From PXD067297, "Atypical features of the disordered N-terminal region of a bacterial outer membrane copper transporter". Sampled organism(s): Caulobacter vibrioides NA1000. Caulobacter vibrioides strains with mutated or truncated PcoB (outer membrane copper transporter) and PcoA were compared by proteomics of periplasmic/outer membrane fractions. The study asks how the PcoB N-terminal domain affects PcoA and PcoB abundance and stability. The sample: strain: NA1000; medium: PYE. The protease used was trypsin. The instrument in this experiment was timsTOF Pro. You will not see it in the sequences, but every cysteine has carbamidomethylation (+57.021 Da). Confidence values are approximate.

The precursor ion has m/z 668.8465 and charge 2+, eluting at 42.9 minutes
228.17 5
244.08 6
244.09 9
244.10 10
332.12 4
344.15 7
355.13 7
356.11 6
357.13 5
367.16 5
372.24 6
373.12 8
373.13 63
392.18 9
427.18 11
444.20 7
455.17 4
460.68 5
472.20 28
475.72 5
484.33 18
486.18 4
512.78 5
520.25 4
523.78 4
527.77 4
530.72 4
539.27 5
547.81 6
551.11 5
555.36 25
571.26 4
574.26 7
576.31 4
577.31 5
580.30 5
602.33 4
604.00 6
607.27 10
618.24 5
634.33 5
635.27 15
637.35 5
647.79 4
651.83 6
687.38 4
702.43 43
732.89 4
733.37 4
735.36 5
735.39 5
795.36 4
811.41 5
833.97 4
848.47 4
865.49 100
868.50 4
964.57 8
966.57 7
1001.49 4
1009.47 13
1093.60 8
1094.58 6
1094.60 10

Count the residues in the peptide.
11 residues in total.

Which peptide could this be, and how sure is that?
DQEVYFARPVL
Certainty: confident

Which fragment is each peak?
244.10  b2
355.13  b3-H2O
356.11  b3-NH3
373.13  b3
392.18  EVY internal
472.20  b4
484.33  y4
555.36  y5
602.33  y10-H2O++
607.27  a5
618.24  b5-NH3
635.27  b5
702.43  y6
848.47  y7-NH3
865.49  y7
964.57  y8
1009.47  b8
1093.60  y9
1094.60  y9 isotope

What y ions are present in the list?
y4, y5, y6, y7, y8 and y9.

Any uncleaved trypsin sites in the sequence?
None present.

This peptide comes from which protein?
Small ribosomal subunit protein uS9 (rpsI, B8H554), residues 61 to 71.

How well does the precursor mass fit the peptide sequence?
The calculated value is m/z 668.8484, and the resulting error is -2.9 ppm.